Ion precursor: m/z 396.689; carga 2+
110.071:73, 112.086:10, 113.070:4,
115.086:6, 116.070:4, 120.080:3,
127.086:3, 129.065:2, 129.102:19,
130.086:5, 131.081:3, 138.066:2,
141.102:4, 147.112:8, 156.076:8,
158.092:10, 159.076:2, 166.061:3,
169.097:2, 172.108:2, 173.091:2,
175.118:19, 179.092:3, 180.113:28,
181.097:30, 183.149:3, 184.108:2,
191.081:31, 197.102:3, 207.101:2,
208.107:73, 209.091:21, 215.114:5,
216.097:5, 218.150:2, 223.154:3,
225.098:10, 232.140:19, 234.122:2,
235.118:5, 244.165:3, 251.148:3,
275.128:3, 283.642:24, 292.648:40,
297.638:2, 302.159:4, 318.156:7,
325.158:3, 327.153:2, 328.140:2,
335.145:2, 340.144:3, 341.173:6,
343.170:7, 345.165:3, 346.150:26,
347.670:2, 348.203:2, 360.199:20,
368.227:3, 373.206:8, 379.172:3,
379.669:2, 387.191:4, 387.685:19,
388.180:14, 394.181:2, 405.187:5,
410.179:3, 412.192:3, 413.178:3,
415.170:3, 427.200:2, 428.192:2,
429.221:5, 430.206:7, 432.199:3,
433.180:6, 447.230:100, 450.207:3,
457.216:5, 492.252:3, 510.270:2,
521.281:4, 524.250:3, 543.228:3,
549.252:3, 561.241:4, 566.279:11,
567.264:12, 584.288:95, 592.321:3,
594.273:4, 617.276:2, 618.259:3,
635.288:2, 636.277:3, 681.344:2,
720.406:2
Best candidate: [Acetyl]-M[Oxidation]RSAGGR (65%); else other (35%)
Neutral mass: 791.363 Da
Fragment ions: 112.086 = imm R-NH3; 158.092 = y1-NH3+; 175.118 = y1+; 215.114 = y2-NH3+; 216.097 = int. SAG; 232.140 = y2+; 318.156 = a2+; 328.140 = b2-H2O+; 343.170 = y4-NH3+; 346.150 = b2+; 360.199 = y4+; 387.685 = precursor-H2O++; 388.180 = precursor-NH3++; 405.187 = a3+; 415.170 = b3-H2O+; 429.221 = y5-H2O+; 430.206 = y5-NH3+; 433.180 = b3+; 447.230 = y5+; 543.228 = b5-H2O+; 561.241 = b5+; 618.259 = b6+

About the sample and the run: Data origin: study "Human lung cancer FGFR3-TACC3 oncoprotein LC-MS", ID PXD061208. Derived from Homo sapiens. The study looks for interaction partners that may mediate oncogenesis driven by the FGFR3-TACC3 fusion in lung cancer. FLAG immunoprecipitates from A549 cells expressing FGFR3 or one of two FGFR3-TACC3 fusion variants (FTS, FTL) were analysed by label-free quantitative proteomics. Recorded for this sample: strain: A549; material: cell lysate immunoprecipitate; genotype: FGFR3 overexpression; extract: anti-FLAG immunoprecipitation. Peptides were produced with trypsin as the protease. MS2 spectra: HCD, acquired on Orbitrap Exploris 480.